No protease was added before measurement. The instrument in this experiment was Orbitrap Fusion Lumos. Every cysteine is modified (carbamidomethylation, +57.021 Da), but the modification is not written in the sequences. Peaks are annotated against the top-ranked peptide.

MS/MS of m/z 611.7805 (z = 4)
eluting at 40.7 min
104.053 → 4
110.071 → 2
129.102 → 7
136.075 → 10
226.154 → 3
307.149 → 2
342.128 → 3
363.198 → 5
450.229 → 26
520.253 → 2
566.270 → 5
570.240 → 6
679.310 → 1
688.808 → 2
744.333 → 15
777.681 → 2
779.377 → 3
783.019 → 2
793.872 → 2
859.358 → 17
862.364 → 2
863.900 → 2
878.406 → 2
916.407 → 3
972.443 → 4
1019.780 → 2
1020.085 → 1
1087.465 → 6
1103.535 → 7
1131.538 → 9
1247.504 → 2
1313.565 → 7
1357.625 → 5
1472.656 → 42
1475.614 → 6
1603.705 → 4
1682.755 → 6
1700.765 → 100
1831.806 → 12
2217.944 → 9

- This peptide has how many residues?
  Peptide length = 21 residues.

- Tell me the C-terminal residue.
  Serine, S.

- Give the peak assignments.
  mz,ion
104.053,imm. M
110.071,imm. H
136.075,imm. Y
226.154,b2
307.149,y5++
342.128,int. PED
363.198,y3
450.229,y4
566.270,b10++
570.240,int. PEDID
679.310,b12++
744.333,y6
779.377,b7
783.019,y20+++
859.358,y7
916.407,b16++
972.443,y8
1087.465,y9
1103.535,a10
1131.538,b10
1313.565,y11
1357.625,b12
1472.656,b13
1682.755,b15-H2O
1700.765,b15
1831.806,b16

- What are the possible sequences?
  PKLMDHGQSHPEDIDMYSTRS
Estimated confidence: very strong, 99%

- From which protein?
  MICOS complex subunit MIC27 (APOOL, Q6UXV4, Homo sapiens), residues 248 to 268.